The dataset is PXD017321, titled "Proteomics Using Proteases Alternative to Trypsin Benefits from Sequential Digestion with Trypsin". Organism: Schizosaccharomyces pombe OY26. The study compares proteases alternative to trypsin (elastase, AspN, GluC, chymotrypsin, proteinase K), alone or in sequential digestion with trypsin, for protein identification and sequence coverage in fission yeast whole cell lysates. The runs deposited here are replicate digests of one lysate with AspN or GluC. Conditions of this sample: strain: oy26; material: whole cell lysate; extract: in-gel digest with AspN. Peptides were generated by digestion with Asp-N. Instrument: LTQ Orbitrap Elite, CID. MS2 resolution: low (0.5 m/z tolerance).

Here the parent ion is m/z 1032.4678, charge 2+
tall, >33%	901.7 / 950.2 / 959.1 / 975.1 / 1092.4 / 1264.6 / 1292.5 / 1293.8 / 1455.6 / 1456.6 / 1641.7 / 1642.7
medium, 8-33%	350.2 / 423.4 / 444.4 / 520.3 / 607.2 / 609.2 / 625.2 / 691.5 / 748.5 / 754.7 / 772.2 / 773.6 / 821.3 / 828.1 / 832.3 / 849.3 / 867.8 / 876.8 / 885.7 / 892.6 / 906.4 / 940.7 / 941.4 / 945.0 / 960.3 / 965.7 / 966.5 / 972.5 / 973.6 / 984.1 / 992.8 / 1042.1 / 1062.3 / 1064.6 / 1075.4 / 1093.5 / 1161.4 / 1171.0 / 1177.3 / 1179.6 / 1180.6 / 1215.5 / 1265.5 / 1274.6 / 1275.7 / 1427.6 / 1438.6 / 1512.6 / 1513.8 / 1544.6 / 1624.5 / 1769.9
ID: DFTRGNGTGGESIYGEKFE
Confidence in the match: high, 99%
Modified residues: none; Monoisotopic mass: 2062.9232 Da; Precursor mass error: -1.0 ppm; Bonds covered: 13 of 18; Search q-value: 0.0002; Source protein: 40 kDa peptidyl-prolyl cis-trans isomerase (wis2, Q11004); Protein positions: 69-87; Species: Schizosaccharomyces pombe; Precursor neutral mass: 2062.921 Da; Residues whose order the peaks leave open: T3-R4, G5-T8, G10-E11
Assigned peaks: 520.3 = b4 | 609.2 = y5 | 772.2 = y6 | 821.3 = a8 or b16 2+ | 832.3 = b8-NH3 | 849.3 = b8 | 901.7 = y17 2+ | 906.4 = b9 | 959.1 = b18 2+ | 972.5 = y8 | 973.6 = y8 isotope | 975.1 = y18 2+ | 1075.4 = b11-NH3 | 1092.4 = b11 | 1093.5 = b11 isotope | 1161.4 = b12-H2O | 1179.6 = b12 | 1180.6 = b12 isotope | 1215.5 = y11 | 1274.6 = b13-H2O | 1275.7 = b13-H2O isotope | 1292.5 = b13 | 1427.6 = a14 | 1438.6 = b14-NH3 | 1455.6 = b14 | 1456.6 = b14 isotope | 1512.6 = b15 | 1513.8 = b15 isotope | 1544.6 = y15 | 1624.5 = b16-NH3 | 1641.7 = b16 | 1642.7 = b16 isotope | 1769.9 = b17